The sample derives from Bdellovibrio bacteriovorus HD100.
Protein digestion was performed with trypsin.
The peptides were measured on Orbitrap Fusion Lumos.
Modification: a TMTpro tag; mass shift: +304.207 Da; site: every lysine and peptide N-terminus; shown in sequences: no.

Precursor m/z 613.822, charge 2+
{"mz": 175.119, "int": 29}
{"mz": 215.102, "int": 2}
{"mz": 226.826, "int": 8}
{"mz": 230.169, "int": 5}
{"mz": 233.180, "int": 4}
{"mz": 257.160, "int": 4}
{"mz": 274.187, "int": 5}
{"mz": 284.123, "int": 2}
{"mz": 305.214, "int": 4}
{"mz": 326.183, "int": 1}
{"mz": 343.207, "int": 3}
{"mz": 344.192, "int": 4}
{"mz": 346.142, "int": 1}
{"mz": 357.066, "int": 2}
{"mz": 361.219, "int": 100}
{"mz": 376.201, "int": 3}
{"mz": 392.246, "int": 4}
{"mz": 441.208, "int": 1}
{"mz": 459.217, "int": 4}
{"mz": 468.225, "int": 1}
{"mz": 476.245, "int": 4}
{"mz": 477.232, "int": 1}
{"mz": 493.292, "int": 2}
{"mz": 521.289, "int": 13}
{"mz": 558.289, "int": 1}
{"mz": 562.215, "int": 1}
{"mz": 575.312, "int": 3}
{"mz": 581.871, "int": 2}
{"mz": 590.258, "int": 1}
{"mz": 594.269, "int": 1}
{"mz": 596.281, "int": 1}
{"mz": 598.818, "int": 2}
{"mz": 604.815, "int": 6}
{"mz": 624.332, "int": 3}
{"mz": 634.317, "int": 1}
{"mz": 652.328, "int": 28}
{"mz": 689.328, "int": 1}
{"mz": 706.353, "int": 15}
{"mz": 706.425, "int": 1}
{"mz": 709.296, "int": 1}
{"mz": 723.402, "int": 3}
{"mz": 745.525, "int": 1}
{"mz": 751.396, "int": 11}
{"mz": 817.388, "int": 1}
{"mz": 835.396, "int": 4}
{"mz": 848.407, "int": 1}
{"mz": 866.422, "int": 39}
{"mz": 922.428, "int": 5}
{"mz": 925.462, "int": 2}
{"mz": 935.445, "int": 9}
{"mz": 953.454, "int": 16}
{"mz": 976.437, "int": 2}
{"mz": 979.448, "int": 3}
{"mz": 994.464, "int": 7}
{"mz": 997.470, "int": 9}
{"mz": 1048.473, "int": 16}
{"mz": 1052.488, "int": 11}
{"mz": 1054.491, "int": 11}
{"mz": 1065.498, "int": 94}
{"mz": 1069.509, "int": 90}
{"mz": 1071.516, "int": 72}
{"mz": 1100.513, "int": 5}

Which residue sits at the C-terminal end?
R = arginine.

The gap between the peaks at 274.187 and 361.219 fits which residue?
Gap: 87.032 | Match: serine (S) | Residue mass: 87.032

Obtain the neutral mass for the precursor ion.
Subtract 1.00728 from the m/z and multiply the result by 2: 1225.629 Da.

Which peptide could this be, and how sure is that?
SEMVDSVR (high)

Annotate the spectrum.
175.119 [y1]; 215.102 [int VD]; 257.160 [y2-17]; 274.187 [y2]; 305.214 [intact tag]; 343.207 [y3-18]; 344.192 [y3-17]; 346.142 [int MVD]; 361.219 [y3]; 392.246 [b1]; 459.217 [y4-17]; 476.245 [y4]; 493.292 [a2]; 521.289 [b2]; 558.289 [y5-17]; 575.312 [y5]; 604.815 [parent-18^2]; 624.332 [a3]; 634.317 [b3-18]; 652.328 [b3]; 689.328 [y6-17]; 706.353 [y6]; 723.402 [a4]; 751.396 [b4]; 817.388 [y7-18]; 835.396 [y7]; 848.407 [b5-18]; 866.422 [b5]; 925.462 [a6]; 935.445 [b6-18]; 953.454 [b6]

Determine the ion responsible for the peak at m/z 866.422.
m/z 866.422 = b5; the first 5 residues (SEMVD), charge 1+.

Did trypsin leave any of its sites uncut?
None present.